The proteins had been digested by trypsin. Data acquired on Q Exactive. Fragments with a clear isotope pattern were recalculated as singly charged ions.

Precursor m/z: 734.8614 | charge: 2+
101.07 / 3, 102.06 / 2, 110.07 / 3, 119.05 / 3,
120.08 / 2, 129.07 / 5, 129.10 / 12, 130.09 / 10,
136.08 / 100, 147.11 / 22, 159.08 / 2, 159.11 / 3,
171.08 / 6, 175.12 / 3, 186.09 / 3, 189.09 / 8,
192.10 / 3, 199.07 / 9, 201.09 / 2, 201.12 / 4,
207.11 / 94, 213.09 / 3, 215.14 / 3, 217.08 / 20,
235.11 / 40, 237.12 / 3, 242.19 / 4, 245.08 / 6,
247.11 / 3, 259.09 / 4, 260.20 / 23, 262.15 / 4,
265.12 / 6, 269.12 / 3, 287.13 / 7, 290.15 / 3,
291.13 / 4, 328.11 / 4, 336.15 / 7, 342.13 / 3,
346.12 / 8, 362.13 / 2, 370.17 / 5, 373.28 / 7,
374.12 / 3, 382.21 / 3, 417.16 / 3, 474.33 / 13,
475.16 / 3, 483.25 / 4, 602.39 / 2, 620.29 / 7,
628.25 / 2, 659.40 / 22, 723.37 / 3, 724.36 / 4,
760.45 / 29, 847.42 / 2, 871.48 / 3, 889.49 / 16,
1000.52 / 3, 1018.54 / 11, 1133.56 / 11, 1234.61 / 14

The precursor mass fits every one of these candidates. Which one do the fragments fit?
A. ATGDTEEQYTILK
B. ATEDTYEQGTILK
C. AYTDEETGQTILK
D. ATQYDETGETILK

AYTDEETGQTILK, option C. Counting the matched b and y ions gives 4 for A, 6 for B, 13 for C and 4 for D.

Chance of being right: 0.99
Peaks accounted for:
101.07 → imm Q
102.06 → imm E
129.10 → y1-H2O
130.09 → y1-NH3
136.08 → imm Y
147.11 → y1
159.08 → TG internal
186.09 → GQ internal
189.09 → TD-CO internal
199.07 → TD-H2O internal
207.11 → a2
215.14 → TI internal
217.08 → TD internal
235.11 → b2
237.12 → YT-CO internal
242.19 → y2-H2O
245.08 → DE internal
247.11 → YT-H2O internal
259.09 → EE internal
260.20 → y2
265.12 → YT internal
269.12 → TGQ-H2O internal
287.13 → TGQ internal
328.11 → TDE-H2O internal
336.15 → b3
346.12 → TDE internal
373.28 → y3
374.12 → DEE internal
417.16 → EETG internal
474.33 → y4
475.16 → TDEE internal
602.39 → y5
659.40 → y6
760.45 → y7
871.48 → y8-H2O
889.49 → y8
1018.54 → y9
1133.56 → y10
1234.61 → y11